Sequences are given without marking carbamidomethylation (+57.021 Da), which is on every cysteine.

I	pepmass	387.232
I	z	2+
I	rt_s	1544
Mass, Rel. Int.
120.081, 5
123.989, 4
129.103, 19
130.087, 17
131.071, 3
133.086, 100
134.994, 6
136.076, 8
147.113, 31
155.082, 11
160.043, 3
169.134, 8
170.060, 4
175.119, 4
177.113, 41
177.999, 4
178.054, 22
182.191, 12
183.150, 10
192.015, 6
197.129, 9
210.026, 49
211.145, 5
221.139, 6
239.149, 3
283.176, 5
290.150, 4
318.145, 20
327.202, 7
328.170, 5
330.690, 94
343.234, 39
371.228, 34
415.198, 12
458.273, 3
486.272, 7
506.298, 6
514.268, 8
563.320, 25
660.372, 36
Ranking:
  LPGYPVK, 99%
Elemental formula: C38H60N8O9
Calculated mass: 772.4483 Da
Explained intensity: 47%
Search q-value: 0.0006
Protein's organism: Mus musculus
Order not fixed by the main ion series: P5-V6
Labelled peaks:
147.11 y1
343.23 y3
506.30 y4
563.32 y5
660.37 y6
330.69 y6 2+
211.15 b2
129.10 y1-H2O
130.09 y1-NH3
183.15 a2
318.15 PGY internal
415.20 PGYP internal
514.27 PGYPV internal
136.08 immonium Y

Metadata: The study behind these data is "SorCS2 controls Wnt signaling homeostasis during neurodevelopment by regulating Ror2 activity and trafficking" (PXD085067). Sampled organism(s): Mus musculus. Ror2 or IgG immunoprecipitates run on SDS-PAGE, silver-stained, 20 bands per lane in-gel trypsin digested and pooled into two runs per lane; Easy-nLC C18 89 min gradient, Q Exactive, top-10 data-dependent HCD. Digestion of the proteins employed trypsin.